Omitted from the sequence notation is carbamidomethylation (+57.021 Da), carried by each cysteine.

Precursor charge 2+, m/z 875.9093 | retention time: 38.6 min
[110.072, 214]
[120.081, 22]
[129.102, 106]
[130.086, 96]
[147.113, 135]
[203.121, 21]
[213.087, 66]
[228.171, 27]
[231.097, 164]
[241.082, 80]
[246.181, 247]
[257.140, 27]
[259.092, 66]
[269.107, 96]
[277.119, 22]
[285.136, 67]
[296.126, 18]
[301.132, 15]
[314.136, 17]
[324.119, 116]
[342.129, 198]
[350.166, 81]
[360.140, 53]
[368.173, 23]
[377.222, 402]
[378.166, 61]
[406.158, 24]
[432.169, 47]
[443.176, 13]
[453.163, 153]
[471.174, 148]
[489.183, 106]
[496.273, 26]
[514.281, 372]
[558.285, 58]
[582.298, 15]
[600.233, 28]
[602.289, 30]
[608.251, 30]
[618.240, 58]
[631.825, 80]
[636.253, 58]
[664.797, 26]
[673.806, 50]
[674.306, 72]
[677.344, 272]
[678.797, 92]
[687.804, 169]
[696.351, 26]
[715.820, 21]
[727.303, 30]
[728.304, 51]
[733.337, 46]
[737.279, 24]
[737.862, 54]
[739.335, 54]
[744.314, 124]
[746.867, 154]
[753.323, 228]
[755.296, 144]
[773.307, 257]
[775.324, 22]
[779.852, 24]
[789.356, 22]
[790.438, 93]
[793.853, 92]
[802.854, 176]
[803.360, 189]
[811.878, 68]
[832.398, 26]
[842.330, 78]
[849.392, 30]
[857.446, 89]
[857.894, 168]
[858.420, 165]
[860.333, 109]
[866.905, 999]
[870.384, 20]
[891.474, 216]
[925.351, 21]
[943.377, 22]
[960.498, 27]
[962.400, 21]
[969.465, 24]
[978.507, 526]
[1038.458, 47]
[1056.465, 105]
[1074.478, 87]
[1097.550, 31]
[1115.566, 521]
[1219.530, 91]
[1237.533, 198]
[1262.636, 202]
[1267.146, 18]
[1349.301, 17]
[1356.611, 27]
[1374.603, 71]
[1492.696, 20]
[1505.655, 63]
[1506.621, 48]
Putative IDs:
- EETEFHSTLYHMVK - near certain
PTMs: none
Bonds covered: 11 of 13
Identified fragments:
110.072,immonium H
120.081,immonium F
129.102,y1-H2O
130.086,y1-NH3
147.113,y1
228.171,y2-H2O
231.097,a2
241.082,b2-H2O
246.181,y2
257.140,int. FH-CO
259.092,b2
269.107,int. HM
277.119,int. EF
285.136,int. FH
301.132,int. YH
342.129,b3-H2O
360.140,b3
368.173,int. HMV
377.222,y3
378.166,int. TEF
432.169,int. YHM
471.174,b4-H2O
489.183,b4
496.273,y4-H2O
514.281,y4
558.285,y9^2
618.240,b5-H2O
631.825,y10^2
636.253,b5
677.344,y5
678.797,b11-H2O^2
687.804,b11^2
696.351,y11^2
737.862,y12-H2O^2
744.314,b12-H2O^2
746.867,y12^2
753.323,b12^2
755.296,b6-H2O
773.307,b6
793.853,b13-H2O^2
802.854,b13^2
803.360,b13^2 M+1
842.330,b7-H2O
860.333,b7
866.905,precursor-H2O^2
891.474,y7
943.377,b8-H2O
960.498,y8-H2O
978.507,y8
1056.465,b9-H2O
1074.478,b9
1097.550,y9-H2O
1115.566,y9
1219.530,b10-H2O
1237.533,b10
1262.636,y10
1374.603,b11

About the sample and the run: This one is from Homo sapiens. The digest was prepared with trypsin. The technique used to fragment the peptides was HCD.